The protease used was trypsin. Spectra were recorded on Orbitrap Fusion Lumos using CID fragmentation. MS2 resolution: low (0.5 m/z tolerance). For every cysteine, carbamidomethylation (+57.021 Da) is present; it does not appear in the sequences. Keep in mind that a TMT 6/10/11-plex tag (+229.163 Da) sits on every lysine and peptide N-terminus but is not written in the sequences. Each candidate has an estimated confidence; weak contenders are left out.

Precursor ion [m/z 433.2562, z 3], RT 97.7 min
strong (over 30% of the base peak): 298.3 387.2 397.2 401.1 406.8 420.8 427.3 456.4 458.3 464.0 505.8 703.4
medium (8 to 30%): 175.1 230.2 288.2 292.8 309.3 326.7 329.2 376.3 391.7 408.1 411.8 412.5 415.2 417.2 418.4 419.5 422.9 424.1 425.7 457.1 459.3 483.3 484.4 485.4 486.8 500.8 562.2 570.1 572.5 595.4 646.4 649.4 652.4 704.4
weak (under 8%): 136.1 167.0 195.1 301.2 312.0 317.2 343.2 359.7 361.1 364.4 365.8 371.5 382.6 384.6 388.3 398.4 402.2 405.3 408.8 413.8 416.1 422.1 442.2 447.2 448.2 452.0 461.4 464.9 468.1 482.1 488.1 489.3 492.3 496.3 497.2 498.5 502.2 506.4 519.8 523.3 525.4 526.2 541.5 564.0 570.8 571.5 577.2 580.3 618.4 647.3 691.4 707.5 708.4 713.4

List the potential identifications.
VPGYGHAVLR (near certain)

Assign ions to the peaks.
y1	175.1
y2	288.2
y3	387.2
y4	458.3
y5	595.4
y5++	298.3
y6	652.4
y6++	326.7
y9++	485.4
b1	329.2
b3	483.3
b4	646.4
b5	703.4
b6++	420.8
b7++	456.4
b8++	505.8
b6-H2O++	411.8
a1	301.2
p-H2O+++	427.3
immonium Y	136.1
y3 M+1	388.3
y4 M+1	459.3
b3 M+1	484.4
b4 M+1	647.3
b5 M+1	704.4